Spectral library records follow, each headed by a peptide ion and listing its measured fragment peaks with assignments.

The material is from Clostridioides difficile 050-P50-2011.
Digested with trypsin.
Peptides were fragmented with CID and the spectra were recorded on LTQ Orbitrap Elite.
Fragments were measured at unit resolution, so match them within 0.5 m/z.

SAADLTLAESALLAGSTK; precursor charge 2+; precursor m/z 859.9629
335.21 140 y3
392.27 328 y4
463.22 483 y5
523.16 157
541.29 232 b6-H2O
576.28 467 y6
636.26 157
654.34 370 b7-H2O
672.39 191 b7
689.41 337 y7
725.31 276 b8-H2O
743.43 190 b8 or y8-NH3
760.44 411 y8
842.17 999
843.05 157
847.45 636 y9
848.47 283 y9 M+1
851.00 181 prec-H2O 2+
959.57 167 b10 or y10-NH3
976.53 606 y10
977.55 302 y10 M+1
1012.52 247 b11-H2O
1029.69 140
1030.60 181 b11 or y11-NH3
1047.59 924 y11
1048.65 443 y11 M+1
1125.57 143 b12-H2O
1143.56 336 b12
1144.61 153 b12 M+1
1160.66 322 y12
1161.62 226 y12 M+1
1238.61 202 b13-H2O
1256.66 335 b13
1257.62 174 b13 M+1
1261.70 390 y13
1262.76 215 y13 M+1
1327.65 392 b14
1328.65 253 b14 M+1
1384.69 273 b15
1385.77 212 b15 M+1
Reliability: very high, 99%

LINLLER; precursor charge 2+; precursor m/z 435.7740
175.18 23 y1
199.10 288 a2
200.14 30
227.12 206 b2
228.14 42
304.26 62 y2
308.34 27
322.65 36
341.17 103 b3
342.35 22
358.20 40
362.62 40
371.34 23
376.26 48
379.35 30
390.36 49
391.31 28
400.16 21 y3-NH3
404.62 23
405.42 23
407.30 54
408.41 32
412.73 59
413.66 30
417.26 442 y3
418.25 289
419.25 81
420.45 62
421.44 26
423.43 26
426.54 167 prec-H2O 2+
427.40 153
454.21 61 b4
530.42 114 y4
531.58 40 y4 M+1
567.40 62 b5
644.38 999 y5
645.44 267 y5 M+1
696.50 22 b6
757.52 27 y6
Reliability: very high, 98%